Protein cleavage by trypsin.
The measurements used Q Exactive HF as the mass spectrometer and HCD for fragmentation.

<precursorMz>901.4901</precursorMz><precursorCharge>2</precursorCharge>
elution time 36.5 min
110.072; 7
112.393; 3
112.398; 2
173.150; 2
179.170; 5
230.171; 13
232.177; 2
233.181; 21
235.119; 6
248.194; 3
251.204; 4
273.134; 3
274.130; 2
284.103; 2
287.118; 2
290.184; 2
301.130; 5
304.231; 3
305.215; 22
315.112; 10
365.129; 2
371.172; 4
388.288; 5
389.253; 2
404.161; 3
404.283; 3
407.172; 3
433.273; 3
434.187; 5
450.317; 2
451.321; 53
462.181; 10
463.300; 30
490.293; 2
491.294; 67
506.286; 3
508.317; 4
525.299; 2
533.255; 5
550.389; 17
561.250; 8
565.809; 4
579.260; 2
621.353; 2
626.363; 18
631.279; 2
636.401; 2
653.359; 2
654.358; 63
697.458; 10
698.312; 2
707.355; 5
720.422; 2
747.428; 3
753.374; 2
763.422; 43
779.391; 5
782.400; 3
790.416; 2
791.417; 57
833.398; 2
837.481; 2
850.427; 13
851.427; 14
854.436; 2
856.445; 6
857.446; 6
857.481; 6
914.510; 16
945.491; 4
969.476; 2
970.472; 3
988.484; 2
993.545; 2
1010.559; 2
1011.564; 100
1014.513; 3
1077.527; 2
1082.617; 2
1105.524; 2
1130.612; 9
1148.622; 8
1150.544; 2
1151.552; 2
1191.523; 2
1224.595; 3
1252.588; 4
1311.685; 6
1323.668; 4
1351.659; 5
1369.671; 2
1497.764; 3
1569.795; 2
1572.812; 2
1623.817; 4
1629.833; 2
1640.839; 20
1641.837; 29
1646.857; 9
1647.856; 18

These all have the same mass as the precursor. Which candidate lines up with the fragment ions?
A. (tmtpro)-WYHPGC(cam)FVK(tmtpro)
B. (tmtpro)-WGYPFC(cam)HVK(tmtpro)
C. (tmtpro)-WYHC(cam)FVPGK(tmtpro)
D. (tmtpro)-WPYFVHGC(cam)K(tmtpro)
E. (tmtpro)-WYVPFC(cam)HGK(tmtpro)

A; (tmtpro)-WYHPGC(cam)FVK(tmtpro).

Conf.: 99%
Ion assignments:
y6 1011.56
b1 491.29
b2 654.36
b3 791.42
y1 451.32
a3 763.42
a1 463.30
cleaved tag 305.22
a2 626.36
y2 550.39
y5 914.51
internal PGC(cam)F 462.18
y3 697.46
internal PGC(cam) 315.11
internal PGC(cam)FV 561.25
y7 1148.62
imm. H 110.07
y8 1311.69
y4 857.48
internal HP 235.12
b8 1351.66
internal YH 301.13
b7 1252.59
a8 1323.67
b5 945.49
internal C(cam)FV 407.17
a7 1224.60
y6^2 506.29
internal YH-28 273.13
b6 1105.52
a6 1077.53
internal GC(cam)F 365.13